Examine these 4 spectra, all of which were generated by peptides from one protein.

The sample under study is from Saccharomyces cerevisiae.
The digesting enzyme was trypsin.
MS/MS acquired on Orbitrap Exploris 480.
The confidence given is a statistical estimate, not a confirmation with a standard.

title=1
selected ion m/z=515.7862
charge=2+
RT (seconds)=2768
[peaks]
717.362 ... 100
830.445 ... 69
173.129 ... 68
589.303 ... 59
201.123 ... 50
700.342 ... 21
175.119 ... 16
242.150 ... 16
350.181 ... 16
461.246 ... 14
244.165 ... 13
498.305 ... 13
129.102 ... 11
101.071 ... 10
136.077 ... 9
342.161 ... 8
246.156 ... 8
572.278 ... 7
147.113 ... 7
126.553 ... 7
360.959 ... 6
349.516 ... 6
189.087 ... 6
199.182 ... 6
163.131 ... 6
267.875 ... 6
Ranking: {"SLIQQNTAR": "very strong"}
Peaks accounted for:
  175.119 y1
  246.156 y2
  461.246 y4
  589.303 y5
  717.362 y6
  830.445 y7
  201.123 b2
  572.278 y5-NH3
  700.342 y6-NH3
  350.181 y6-H2O 2+
  173.129 a2
  242.150 int IQ
  101.071 immonium Q

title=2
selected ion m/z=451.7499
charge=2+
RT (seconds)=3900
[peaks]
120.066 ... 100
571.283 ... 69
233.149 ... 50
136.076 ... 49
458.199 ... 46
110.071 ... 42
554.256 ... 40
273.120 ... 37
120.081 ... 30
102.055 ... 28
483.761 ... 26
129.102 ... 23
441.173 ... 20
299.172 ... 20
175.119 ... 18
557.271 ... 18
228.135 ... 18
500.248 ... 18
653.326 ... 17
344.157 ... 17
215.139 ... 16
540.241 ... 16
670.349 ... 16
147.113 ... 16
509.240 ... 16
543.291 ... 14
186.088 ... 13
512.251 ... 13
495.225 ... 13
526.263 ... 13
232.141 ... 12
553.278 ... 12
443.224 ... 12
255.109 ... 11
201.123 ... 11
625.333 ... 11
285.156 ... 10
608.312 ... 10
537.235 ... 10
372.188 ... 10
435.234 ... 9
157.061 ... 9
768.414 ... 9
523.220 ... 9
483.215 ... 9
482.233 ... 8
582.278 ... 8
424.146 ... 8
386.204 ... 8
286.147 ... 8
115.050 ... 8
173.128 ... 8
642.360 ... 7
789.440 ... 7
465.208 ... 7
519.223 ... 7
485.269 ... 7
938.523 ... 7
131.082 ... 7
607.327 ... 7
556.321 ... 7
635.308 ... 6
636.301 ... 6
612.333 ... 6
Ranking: {"INASNAVIT": "very strong"}
Peaks accounted for:
  120.066 y1
  233.149 y2
  228.135 b2
  299.172 b3
  386.204 b4
  500.248 b5
  571.283 b6
  670.349 b7
  102.055 y1-H2O
  215.139 y2-H2O
  482.233 b5-H2O
  483.215 b5-NH3
  553.278 b6-H2O
  554.256 b6-NH3
  653.326 b7-NH3
  543.291 a6
  642.360 a7
  255.109 int NAS-H2O
  273.120 int NAS
  285.156 int NAV
  344.157 int ASNA
  372.188 int SNAV

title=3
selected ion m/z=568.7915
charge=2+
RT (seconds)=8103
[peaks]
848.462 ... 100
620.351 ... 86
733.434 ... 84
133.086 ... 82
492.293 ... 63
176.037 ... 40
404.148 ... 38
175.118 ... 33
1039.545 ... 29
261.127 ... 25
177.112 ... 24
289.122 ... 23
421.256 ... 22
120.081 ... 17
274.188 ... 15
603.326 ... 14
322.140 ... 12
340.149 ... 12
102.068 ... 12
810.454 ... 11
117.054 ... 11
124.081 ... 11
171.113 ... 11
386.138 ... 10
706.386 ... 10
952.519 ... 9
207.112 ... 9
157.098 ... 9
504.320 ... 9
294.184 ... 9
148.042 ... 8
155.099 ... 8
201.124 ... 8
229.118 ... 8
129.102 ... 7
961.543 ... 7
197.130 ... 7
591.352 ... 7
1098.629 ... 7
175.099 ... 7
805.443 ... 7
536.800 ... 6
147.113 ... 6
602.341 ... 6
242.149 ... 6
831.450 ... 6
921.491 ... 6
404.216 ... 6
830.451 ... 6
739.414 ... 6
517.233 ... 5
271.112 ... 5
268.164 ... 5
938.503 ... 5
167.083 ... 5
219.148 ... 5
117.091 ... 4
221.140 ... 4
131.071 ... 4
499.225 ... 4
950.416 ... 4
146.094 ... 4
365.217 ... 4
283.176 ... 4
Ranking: {"(fo)-M(ox)LDLQAFVR": "strong"}
Peaks accounted for:
  175.118 y1
  274.188 y2
  421.256 y3
  492.293 y4
  620.351 y5
  733.434 y6
  848.462 y7
  961.543 y8
  176.037 b1
  289.122 b2
  404.148 b3
  517.233 b4
  603.326 y5-NH3
  830.451 y7-H2O
  271.112 b2-H2O
  340.149 b3-CH4SO
  386.138 b3-H2O
  499.225 b4-H2O
  148.042 a1
  261.127 a2
  201.124 int LD-CO
  229.118 int LD
  242.149 int LQ
  120.081 immonium F
  831.450 y7-H2O isotope

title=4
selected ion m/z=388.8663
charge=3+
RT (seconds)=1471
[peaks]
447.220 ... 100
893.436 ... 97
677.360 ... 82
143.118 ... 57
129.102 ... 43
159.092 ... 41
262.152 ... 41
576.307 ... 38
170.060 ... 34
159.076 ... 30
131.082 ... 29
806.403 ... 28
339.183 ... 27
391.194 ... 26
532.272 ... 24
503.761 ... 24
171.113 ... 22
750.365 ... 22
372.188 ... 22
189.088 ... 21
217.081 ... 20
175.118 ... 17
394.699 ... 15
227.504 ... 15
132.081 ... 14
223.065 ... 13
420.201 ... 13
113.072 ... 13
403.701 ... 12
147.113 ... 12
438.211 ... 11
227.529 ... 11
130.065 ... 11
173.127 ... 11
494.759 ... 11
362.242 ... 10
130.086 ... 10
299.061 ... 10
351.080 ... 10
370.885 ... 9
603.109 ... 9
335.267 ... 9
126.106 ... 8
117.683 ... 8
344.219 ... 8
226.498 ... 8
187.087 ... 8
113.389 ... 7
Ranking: {"TGLSETK(cam)ESR": "strong"}
Peaks accounted for:
  175.118 y1
  262.152 y2
  391.194 y3
  576.307 y4
  677.360 y5
  339.183 y5 2+
  806.403 y6
  403.701 y6 2+
  893.436 y7
  447.220 y7 2+
  503.761 y8 2+
  532.272 y9 2+
  159.076 b2
  394.699 y6-H2O 2+
  438.211 y7-H2O 2+
  494.759 y8-H2O 2+
  131.082 a2
  143.118 int GL-CO
  171.113 int GL
  189.088 int SE-CO
  217.081 int SE

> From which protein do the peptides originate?
Mitochondrial escape protein 2 (YME2, P32843).

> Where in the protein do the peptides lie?
SLIQQNTAR (157-165), TGLSETKESR (461-470), MLDLQAFVR (660-668), INASNAVIT (831-839).

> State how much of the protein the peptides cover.
Residue count: 37 covered of 850 total (4%).